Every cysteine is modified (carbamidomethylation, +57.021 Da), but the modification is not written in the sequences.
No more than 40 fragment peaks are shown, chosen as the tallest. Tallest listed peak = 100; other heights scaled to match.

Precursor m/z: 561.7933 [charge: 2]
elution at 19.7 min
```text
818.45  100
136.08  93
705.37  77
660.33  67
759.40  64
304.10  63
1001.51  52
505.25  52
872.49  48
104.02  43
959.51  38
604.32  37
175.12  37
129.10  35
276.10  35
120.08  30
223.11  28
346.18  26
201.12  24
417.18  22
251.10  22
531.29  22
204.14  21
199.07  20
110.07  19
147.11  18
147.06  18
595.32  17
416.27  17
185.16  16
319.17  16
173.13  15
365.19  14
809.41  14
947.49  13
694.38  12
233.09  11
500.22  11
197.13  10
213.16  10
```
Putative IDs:
* YSLVEDIQR [high, 99%]
Elemental formula: C49H79N13O17 | Calculated mass: 1121.5717 Da | Precursor error: +0.3 ppm | Matched intensity: 37% | Protein match: DNA adenine methylase (dam, P0C6Q8) | Position in protein: 15-23 | Taxon: Vibrio cholerae | Observed mass: 1121.572 Da | Order not shown by the fragments: I7-Q8
Ions assigned: imm Y (136.08) | y1 (175.12) | a2 (223.11) | b2-H2O (233.09) | b2 (251.10) | b3-H2O (346.18) | y3 (416.27) | y4 (531.29) | y5 (660.33) | y6 (759.40) | y7 (872.49) | y8 (959.51)

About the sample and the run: Species of origin: Vibrio cholerae O1 biovar El Tor str. N16961. Membrane fractions of Vibrio cholerae wild type, a glpG deletion mutant and an rssP insertion mutant were compared by label-free proteomics. The aim was to find proteins that need the rhomboid proteases GlpG or RssP for membrane localization. The sample: strain: N16961; material: membrane fraction; fraction: gel band 10. The digesting enzyme was trypsin. Mass spectrometer: Orbitrap Fusion Lumos.